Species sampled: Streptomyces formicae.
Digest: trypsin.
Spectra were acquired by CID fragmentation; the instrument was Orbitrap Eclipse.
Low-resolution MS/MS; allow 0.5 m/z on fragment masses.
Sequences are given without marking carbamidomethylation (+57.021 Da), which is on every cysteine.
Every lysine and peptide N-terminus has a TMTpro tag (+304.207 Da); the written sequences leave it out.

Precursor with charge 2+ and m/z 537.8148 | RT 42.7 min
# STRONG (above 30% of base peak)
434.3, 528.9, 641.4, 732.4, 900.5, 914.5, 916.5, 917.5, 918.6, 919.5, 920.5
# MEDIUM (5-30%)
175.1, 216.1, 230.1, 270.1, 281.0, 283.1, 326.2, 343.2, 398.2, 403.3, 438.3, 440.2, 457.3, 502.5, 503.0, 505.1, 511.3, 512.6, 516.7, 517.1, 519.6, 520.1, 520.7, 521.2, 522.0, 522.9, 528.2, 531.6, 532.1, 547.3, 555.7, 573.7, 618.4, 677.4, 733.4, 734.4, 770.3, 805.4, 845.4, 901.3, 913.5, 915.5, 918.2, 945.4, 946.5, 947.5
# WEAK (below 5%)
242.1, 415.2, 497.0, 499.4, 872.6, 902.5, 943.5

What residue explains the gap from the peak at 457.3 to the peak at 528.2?
The two peaks differ by 70.9; this matches alanine (A), residue mass 71.0.

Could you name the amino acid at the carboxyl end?
Arginine (R)

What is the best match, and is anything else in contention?
  ELANPAR | 98%

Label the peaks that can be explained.
mz,ion
175.1,y1
326.2,y3-NH3
343.2,y3
434.3,b1
440.2,y4-NH3
457.3,y4
511.3,y5-NH3
528.2,y5
528.9,precursor-H2O 2+
547.3,b2
618.4,b3
641.4,y6
732.4,b4
733.4,b4 isotope
872.6,a6
900.5,b6

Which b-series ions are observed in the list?
b1, b2, b3, b4 and b6.

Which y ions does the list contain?
y1, y3, y4, y5 and y6.

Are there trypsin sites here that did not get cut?
No missed sites.